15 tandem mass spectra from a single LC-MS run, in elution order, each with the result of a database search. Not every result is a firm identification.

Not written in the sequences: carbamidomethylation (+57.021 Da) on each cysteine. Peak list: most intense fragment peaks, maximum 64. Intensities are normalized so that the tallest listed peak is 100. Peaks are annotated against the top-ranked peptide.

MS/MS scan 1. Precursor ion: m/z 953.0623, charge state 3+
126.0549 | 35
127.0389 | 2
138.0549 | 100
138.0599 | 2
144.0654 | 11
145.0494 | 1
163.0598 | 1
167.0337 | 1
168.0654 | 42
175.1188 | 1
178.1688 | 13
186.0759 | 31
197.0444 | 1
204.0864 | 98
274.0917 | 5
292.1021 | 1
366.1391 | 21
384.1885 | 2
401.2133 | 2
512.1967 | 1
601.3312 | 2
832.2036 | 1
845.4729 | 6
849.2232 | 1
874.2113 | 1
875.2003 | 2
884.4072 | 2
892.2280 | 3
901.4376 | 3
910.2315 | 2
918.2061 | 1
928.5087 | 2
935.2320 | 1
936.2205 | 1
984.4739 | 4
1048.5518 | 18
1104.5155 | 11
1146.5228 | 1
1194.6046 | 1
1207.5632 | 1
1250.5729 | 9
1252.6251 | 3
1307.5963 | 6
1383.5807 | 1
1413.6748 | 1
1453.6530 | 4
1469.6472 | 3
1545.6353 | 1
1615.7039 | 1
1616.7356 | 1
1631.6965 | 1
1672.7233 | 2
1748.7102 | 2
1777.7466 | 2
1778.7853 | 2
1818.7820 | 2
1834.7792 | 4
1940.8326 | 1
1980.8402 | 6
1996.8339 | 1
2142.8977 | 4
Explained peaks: none
Plausible peptides: not identified
Measured neutral mass: 2856.165 Da

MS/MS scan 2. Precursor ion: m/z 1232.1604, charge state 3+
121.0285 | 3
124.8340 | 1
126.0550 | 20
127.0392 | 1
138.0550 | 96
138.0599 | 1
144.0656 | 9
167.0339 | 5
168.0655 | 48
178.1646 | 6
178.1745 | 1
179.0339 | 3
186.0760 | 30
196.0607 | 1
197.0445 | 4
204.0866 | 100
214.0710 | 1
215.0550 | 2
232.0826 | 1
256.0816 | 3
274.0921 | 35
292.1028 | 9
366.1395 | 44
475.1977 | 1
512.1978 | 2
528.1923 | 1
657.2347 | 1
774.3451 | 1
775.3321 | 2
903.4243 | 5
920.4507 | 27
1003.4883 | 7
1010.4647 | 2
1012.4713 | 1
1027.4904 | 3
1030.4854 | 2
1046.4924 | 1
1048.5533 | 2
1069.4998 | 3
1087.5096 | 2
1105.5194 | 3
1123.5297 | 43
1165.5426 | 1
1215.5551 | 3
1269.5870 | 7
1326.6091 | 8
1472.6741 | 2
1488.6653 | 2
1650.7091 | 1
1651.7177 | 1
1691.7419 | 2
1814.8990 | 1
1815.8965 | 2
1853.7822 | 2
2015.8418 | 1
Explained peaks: none
Plausible peptides: no confident match
Measured neutral mass: 3693.459 Da

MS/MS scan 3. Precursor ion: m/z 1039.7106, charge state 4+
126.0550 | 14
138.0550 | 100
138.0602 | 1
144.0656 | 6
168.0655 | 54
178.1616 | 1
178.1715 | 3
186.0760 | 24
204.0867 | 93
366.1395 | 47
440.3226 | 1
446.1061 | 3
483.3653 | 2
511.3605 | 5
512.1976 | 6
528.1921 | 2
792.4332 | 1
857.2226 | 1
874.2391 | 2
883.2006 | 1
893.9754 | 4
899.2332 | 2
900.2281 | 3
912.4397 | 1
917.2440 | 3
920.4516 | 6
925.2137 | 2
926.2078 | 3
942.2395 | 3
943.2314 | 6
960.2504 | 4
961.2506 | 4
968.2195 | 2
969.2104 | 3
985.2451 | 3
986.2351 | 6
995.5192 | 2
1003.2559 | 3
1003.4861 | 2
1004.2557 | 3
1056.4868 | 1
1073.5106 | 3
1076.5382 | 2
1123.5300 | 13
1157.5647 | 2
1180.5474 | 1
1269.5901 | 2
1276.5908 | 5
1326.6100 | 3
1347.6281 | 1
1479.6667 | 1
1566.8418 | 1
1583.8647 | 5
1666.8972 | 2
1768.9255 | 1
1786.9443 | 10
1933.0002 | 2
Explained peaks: none
Plausible peptides: none found
Measured neutral mass: 4154.813 Da

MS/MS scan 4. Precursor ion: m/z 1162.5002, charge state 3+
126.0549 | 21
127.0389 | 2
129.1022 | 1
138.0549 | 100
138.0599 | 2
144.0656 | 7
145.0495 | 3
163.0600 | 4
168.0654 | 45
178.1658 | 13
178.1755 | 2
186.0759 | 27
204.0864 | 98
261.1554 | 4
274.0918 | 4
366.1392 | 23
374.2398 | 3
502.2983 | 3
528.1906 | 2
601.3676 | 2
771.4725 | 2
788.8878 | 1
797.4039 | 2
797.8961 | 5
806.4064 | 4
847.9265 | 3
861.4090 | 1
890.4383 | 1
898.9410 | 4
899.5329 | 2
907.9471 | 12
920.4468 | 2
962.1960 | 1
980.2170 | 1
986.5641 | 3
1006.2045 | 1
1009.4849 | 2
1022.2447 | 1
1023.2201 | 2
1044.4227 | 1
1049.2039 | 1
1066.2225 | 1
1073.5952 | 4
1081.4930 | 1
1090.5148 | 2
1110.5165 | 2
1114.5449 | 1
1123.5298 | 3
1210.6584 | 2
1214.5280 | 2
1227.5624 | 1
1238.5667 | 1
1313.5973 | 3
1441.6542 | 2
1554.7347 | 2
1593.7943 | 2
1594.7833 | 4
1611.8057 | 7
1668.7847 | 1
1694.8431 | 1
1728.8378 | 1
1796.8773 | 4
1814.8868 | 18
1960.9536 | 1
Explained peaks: 261.16 y2, 374.24 y3, 502.30 y4, 601.37 y5, 771.47 y7, 899.53 y9, 986.56 y10, 1073.60 y11, 1210.66 y12, 1110.52 b12, 1238.57 b13, 129.10 y1-H2O, 138.05 ox HexNAc fragment, 144.07 ox HexNAc fragment, 168.07 ox HexNAc-2H2O, 186.08 ox HexNAc-H2O, 204.09 ox HexNAc, 366.14 ox HexHexNAc, 528.19 ox Hex2HexNAc, 806.41 Y0++, 907.95 Y1++, 1009.48 Y2++, 1090.51 Y3++, 1611.81 Y0, 1814.89 Y1, 1960.95 Y1+Fuc
Plausible peptides:
1) EASNHSSGAGLVQINK plus an N-glycan near 1874 Da; its composition is open [90%]
Measured neutral mass: 3484.479 Da

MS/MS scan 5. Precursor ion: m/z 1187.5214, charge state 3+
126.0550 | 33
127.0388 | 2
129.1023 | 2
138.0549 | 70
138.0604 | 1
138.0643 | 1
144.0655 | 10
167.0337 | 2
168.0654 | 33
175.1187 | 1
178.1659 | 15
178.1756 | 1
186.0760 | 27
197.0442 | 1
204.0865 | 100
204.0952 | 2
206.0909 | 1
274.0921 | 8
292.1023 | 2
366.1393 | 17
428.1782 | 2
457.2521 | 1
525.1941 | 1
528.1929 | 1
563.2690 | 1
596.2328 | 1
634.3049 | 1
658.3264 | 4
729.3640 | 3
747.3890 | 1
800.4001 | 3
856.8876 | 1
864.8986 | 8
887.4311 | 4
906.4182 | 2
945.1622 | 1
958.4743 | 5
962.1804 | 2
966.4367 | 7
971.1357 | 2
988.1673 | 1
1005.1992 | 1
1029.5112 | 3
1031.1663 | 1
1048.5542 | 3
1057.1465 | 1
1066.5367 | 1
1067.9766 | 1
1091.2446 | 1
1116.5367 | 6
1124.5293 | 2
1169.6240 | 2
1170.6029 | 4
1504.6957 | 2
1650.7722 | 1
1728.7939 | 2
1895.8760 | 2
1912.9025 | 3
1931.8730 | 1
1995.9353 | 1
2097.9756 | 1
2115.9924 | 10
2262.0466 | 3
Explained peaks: 175.12 y1, 457.25 y4, 658.33 y7, 729.36 y8, 800.40 y9, 887.43 y10, 958.47 y11, 1029.51 y12, 1116.54 y13, 1728.79 y20, 864.90 y20++, 138.05 ox HexNAc fragment, 144.07 ox HexNAc fragment, 168.07 ox HexNAc-2H2O, 186.08 ox HexNAc-H2O, 204.09 ox HexNAc, 366.14 ox HexHexNAc, 528.19 ox Hex2HexNAc, 1912.90 Y0, 2115.99 Y1, 2262.05 Y1+Fuc, 428.18 int. PGGTD
Plausible peptides:
1) ALPGGTDNASAASAAGGSGPQR with an N-glycan of about 1648 Da, composition not settled [90%]
Measured neutral mass: 3559.542 Da

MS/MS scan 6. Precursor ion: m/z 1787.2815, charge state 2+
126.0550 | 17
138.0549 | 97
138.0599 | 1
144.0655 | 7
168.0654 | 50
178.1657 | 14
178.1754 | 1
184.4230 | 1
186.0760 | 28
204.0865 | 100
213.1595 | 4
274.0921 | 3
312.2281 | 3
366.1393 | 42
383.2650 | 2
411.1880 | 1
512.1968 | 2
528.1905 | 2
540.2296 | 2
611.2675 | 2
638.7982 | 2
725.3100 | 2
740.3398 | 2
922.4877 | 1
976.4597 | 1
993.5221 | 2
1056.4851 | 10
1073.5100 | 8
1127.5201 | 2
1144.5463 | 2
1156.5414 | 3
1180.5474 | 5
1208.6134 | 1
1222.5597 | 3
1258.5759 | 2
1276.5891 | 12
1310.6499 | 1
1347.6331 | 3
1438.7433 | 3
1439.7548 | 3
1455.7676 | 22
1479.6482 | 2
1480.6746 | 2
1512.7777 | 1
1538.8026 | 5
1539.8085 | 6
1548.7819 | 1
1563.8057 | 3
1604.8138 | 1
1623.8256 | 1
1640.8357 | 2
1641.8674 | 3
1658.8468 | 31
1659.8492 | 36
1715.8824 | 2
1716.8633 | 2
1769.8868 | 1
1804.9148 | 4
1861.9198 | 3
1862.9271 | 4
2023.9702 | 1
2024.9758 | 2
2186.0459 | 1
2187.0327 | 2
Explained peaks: 976.46 y9, 1073.51 y10, 1144.55 y11, 213.16 b2, 312.23 b3, 383.27 b4, 922.49 b9, 993.52 b10, 1208.61 b12, 1056.49 y10-NH3, 1127.52 y11-NH3, 138.05 ox HexNAc fragment, 144.07 ox HexNAc fragment, 168.07 ox HexNAc-2H2O, 186.08 ox HexNAc-H2O, 204.09 ox HexNAc, 366.14 ox HexHexNAc, 512.20 ox HexHexNAcFuc, 528.19 ox Hex2HexNAc, 1455.77 Y0, 1658.85 Y1, 1804.91 Y1+Fuc, 1861.92 Y2, 2023.97 Y3, 2186.05 Y4, 411.19 int. PPSE, 540.23 int. PPSEE, 611.27 int. PPSEEA, 1659.85 Y1 isotope, 1862.93 Y2 isotope, 2024.98 Y3 isotope, 2187.03 Y4 isotope
Plausible peptides:
1) VLVAPPSEEANTTK with an N-glycan of about 2118 Da, composition not settled [90%]
Measured neutral mass: 3572.548 Da

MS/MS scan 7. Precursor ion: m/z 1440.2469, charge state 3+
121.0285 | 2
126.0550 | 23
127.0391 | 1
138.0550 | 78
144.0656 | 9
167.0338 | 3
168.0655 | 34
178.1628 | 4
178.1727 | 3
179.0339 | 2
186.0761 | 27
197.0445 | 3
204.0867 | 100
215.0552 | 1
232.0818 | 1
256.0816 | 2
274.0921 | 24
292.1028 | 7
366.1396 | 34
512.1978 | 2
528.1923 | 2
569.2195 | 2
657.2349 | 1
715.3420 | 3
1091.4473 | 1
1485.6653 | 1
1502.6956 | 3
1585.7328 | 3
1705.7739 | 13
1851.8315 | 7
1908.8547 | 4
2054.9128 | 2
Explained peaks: none
Plausible peptides: unknown
Measured neutral mass: 4317.719 Da

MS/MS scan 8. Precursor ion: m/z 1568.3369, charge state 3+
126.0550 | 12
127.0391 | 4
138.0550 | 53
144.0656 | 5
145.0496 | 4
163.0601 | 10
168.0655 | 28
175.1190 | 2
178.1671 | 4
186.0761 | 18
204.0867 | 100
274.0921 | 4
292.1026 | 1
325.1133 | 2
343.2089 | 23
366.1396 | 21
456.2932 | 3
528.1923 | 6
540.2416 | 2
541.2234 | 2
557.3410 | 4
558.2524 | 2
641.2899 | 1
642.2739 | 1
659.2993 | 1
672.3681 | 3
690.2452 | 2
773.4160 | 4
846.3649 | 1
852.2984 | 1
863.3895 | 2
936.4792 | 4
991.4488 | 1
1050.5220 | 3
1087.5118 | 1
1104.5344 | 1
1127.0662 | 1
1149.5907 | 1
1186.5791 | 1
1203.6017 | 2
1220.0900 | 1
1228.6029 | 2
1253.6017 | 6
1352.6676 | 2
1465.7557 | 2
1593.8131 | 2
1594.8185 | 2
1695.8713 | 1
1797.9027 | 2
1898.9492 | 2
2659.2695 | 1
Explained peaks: none
Plausible peptides: unidentified
Measured neutral mass: 4701.989 Da

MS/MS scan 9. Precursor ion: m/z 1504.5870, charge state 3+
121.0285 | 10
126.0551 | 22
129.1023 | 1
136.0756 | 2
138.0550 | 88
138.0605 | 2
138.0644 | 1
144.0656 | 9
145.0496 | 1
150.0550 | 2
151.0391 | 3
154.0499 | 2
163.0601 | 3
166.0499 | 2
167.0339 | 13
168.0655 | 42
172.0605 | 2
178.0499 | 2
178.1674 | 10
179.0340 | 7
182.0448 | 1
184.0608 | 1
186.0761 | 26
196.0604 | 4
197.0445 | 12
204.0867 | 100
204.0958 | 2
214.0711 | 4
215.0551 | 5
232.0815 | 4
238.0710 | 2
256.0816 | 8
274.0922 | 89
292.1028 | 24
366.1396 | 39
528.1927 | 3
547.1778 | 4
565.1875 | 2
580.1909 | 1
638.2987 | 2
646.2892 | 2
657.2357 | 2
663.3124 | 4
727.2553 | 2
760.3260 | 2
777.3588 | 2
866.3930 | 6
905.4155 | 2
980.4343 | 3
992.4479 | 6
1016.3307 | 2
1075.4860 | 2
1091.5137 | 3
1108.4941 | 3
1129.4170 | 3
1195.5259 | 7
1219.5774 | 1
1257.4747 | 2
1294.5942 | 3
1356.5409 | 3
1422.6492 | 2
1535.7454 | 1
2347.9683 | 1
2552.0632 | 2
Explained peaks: none
Plausible peptides: no confident match
Measured neutral mass: 4510.739 Da

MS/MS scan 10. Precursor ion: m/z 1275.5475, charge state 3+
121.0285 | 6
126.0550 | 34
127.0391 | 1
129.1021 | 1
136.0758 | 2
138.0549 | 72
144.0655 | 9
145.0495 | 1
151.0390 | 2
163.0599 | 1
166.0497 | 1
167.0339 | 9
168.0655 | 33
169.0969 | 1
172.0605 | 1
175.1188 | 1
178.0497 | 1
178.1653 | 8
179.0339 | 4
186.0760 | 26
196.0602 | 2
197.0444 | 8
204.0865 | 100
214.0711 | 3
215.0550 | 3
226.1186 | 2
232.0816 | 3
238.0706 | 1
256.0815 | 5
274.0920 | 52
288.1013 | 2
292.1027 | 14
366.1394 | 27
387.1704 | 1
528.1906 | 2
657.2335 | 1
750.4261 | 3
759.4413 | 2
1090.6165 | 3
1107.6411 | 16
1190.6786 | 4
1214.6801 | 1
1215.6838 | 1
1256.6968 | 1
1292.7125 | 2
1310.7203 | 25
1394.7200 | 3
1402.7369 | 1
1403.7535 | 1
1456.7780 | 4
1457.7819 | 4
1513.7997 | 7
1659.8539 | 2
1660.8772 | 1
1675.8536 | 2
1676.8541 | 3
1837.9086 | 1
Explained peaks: none
Plausible peptides: not identified
Measured neutral mass: 3823.621 Da

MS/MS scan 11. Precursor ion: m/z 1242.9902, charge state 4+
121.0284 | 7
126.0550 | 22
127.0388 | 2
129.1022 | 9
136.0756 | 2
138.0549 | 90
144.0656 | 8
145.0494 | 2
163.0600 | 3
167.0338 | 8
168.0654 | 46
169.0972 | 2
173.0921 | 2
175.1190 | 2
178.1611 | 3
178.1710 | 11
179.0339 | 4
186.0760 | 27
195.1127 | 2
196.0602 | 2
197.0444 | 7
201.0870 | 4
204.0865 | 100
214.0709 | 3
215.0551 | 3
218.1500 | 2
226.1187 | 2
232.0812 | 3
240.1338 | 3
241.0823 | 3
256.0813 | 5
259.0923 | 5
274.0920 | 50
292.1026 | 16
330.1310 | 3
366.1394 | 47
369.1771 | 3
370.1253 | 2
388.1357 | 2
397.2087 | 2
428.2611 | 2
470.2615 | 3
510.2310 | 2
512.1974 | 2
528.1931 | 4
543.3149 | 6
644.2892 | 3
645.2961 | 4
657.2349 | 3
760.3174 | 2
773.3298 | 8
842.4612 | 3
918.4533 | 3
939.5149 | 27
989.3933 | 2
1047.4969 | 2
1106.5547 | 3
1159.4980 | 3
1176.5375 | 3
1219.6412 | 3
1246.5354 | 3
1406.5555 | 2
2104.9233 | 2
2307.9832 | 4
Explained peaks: 175.12 y1, 645.30 y5, 760.32 y6, 989.39 y8, 1159.50 y10, 1246.54 y11, 1406.56 y12, 138.05 ox HexNAc fragment, 144.07 ox HexNAc fragment, 168.07 ox HexNAc-2H2O, 186.08 ox HexNAc-H2O, 204.09 ox HexNAc, 366.14 ox HexHexNAc, 512.20 ox HexHexNAcFuc, 528.19 ox Hex2HexNAc, 2104.92 Y0, 2307.98 Y1, 136.08 Imm-Y
Plausible peptides:
1) LDWLGNCSGLNDDSYGYR, glycosylated (about 2864 Da of glycan, composition uncertain) [90%]
Measured neutral mass: 4967.932 Da

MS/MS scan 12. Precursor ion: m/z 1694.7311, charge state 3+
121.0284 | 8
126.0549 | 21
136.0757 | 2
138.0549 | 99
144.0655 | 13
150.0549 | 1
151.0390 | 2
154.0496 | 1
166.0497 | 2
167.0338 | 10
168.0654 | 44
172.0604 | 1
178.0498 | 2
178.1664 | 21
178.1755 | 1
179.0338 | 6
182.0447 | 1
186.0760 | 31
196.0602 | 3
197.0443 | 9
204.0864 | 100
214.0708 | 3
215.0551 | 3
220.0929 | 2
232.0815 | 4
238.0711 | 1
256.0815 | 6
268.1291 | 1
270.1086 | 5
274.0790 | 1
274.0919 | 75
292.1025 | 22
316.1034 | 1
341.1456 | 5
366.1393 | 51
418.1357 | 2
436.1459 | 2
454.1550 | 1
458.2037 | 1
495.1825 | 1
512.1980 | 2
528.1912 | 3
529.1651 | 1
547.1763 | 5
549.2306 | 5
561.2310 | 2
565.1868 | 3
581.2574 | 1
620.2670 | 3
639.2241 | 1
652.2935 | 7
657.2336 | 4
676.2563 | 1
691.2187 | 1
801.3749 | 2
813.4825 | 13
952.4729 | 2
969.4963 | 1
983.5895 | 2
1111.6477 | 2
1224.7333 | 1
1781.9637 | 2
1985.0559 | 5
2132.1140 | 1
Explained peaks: 813.48 y9, 983.59 y11, 1111.65 y12, 1224.73 y13, 969.50 b9, 952.47 b9-NH3, 138.05 ox HexNAc fragment, 144.07 ox HexNAc fragment, 168.07 ox HexNAc-2H2O, 186.08 ox HexNAc-H2O, 204.09 ox HexNAc, 274.09 ox NeuAc-H2O, 292.10 ox NeuAc, 366.14 ox HexHexNAc, 528.19 ox Hex2HexNAc, 657.23 ox HexHexNAcNeuAc, 1781.96 Y0, 1985.06 Y1
Plausible peptides:
1) NNVTEIQGIPGAASGLIK, glycosylated (about 3300 Da of glycan, composition uncertain) [90%]
Measured neutral mass: 5081.171 Da

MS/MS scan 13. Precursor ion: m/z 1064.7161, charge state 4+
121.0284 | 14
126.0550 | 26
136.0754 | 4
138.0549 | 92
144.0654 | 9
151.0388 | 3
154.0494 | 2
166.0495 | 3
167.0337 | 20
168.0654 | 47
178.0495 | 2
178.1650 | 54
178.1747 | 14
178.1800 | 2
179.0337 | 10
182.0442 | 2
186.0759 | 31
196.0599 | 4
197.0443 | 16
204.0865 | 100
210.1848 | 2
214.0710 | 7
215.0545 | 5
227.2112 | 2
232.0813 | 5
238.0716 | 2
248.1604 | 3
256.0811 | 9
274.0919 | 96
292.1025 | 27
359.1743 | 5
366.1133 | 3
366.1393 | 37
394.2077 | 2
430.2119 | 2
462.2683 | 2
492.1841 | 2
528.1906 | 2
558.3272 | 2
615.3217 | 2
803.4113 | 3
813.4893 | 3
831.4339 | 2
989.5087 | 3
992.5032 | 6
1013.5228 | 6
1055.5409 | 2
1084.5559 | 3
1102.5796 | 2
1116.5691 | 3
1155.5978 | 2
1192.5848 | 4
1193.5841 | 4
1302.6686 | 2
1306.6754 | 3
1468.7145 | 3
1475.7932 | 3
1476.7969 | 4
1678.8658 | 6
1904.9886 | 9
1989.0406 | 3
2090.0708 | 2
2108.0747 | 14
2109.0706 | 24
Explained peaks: 248.16 y2, 989.51 y8, 1102.58 y9, 1475.79 y12, 359.17 b3, 430.21 b4, 803.41 b7, 1116.57 b10, 1302.67 b11, 138.05 ox HexNAc fragment, 144.07 ox HexNAc fragment, 168.07 ox HexNAc-2H2O, 186.08 ox HexNAc-H2O, 204.09 ox HexNAc, 274.09 ox NeuAc-H2O, 292.10 ox NeuAc, 366.14 ox HexHexNAc, 528.19 ox Hex2HexNAc, 1904.99 Y0, 2108.07 Y1, 558.33 int. PLYLA, 136.08 Imm-Y, 1476.80 y12 isotope, 2109.07 Y1 isotope
Plausible peptides:
1) LMNAPLYLAEWQNITK with an N-glycan of about 2351 Da, composition not settled [90%]
Measured neutral mass: 4254.835 Da

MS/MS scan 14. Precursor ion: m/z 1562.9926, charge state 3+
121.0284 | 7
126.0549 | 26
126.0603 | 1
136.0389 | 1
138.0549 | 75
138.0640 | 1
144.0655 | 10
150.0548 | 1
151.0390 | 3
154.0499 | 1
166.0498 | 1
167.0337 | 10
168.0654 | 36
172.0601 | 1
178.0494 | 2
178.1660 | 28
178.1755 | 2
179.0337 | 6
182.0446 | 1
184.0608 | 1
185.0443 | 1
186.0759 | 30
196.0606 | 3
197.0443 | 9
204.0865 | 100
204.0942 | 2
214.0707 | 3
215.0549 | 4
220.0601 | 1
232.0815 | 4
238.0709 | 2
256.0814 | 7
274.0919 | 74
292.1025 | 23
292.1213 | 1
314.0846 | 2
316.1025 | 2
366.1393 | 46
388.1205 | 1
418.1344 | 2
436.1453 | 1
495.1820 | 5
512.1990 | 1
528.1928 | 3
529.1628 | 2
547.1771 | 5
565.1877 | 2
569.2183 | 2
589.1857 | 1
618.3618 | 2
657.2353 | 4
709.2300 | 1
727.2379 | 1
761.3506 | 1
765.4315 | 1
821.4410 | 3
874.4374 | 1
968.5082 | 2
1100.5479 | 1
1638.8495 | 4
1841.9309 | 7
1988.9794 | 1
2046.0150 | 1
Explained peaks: 618.36 y5, 765.43 y6, 761.35 b7, 874.44 b8, 1100.55 b10-H2O, 138.05 ox HexNAc fragment, 144.07 ox HexNAc fragment, 168.07 ox HexNAc-2H2O, 186.08 ox HexNAc-H2O, 204.09 ox HexNAc, 274.09 ox NeuAc-H2O, 292.10 ox NeuAc, 366.14 ox HexHexNAc, 512.20 ox HexHexNAcFuc, 528.19 ox Hex2HexNAc, 657.24 ox HexHexNAcNeuAc, 1638.85 Y0, 1841.93 Y1
Plausible peptides:
1) MTQESALIFPFLN(+3048.08)K [90%]
Mods: an N-glycan of composition HexNAc6Hex5Fuc1NeuAc3 on N13
Calculated monoisotopic mass: 4685.9332 Da
Intensity explained: 72%
Measured neutral mass: 4685.956 Da

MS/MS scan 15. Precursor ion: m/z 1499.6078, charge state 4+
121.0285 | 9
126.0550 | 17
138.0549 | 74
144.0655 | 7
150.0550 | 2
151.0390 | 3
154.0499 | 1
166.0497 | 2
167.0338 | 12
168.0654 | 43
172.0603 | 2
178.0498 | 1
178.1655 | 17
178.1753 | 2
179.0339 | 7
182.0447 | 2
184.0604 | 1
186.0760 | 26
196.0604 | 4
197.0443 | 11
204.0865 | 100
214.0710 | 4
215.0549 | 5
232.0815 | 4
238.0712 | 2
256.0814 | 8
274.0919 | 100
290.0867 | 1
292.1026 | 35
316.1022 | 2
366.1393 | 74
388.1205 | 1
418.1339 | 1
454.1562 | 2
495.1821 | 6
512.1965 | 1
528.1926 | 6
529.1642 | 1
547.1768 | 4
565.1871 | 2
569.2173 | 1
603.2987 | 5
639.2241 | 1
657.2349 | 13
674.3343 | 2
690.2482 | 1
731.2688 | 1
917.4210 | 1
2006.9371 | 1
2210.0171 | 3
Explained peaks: none
Plausible peptides: unidentified
Measured neutral mass: 5994.402 Da

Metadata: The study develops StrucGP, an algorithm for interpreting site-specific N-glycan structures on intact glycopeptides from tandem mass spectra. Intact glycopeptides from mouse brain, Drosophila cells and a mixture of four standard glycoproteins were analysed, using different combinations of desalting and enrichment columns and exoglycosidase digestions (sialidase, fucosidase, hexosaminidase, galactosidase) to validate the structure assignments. Proteins reduced (DTT), alkylated (iodoacetamide), trypsin digested twice, desalted on C18/HLB; intact glycopeptides enriched by Oasis MAX and/or ZIC-HILIC in different orders; some treated with exoglycosidases; LC-MS/MS on Orbitrap Fusion Lumos with stepped collision energy. Cleaved with trypsin. These are HCD spectra acquired on Orbitrap Fusion Lumos.